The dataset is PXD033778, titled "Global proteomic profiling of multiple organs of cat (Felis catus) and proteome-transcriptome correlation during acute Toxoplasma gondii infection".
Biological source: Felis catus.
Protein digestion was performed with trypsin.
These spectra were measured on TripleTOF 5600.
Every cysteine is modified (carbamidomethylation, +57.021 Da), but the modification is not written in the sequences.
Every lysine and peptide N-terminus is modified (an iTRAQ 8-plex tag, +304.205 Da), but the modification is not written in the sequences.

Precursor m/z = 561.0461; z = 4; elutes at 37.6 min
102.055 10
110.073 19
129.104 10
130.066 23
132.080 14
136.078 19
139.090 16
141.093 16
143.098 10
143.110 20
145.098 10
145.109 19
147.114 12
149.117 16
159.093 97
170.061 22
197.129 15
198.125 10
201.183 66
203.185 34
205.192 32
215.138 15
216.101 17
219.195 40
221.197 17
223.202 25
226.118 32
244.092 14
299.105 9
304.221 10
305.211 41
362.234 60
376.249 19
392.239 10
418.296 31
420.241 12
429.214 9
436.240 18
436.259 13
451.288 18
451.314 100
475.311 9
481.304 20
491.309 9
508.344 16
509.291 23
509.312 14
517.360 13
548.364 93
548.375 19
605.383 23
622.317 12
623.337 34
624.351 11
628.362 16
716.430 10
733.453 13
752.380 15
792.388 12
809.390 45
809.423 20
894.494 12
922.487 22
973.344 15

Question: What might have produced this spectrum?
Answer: GFNEGLWEIDNNPK [99%]

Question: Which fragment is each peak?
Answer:
imm(E): 102.055
imm(W): 159.093
tag ion: 305.211
b1: 362.234
internal LWE: 429.214
y1: 451.314
a2: 481.304
b2: 509.312
y2: 548.375
b3: 623.337
b4: 752.380
b5-NH3: 792.388
b5: 809.423
a6: 894.494
b6: 922.487

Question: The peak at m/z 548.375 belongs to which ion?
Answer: Assignment for m/z 548.375: y2, i.e. the last 2 residues (PK), charge 1+.

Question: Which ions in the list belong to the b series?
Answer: b1, b2, b3, b4, b5 and b6.

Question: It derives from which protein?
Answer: PC4 and SFRS1-interacting protein (PSIP1, Q66T72), residues 76 to 89.

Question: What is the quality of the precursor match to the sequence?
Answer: The m/z should be 561.0495 in theory, so the error is -6.0 ppm.